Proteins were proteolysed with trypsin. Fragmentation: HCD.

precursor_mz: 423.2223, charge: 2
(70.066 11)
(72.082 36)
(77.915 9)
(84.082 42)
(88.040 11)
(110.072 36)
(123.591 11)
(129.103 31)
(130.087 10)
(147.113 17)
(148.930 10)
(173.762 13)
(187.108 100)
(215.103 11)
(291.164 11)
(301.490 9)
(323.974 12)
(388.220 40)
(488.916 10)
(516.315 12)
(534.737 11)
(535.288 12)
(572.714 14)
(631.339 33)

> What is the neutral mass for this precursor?
(m/z − 1.00728) × 2 = 844.430 Da.

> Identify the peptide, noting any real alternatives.
DVDKPGSK (prob. 99%)

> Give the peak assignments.
- a2, 187.11
- Imm-K-NH3, 84.08
- y4, 388.22
- Imm-V, 72.08
- y6, 631.34
- y1-H2O, 129.10
- y1, 147.11
- y5, 516.32
- b2, 215.10
- Imm-P, 70.07
- a1, 88.04
- y3, 291.16
- y1-NH3, 130.09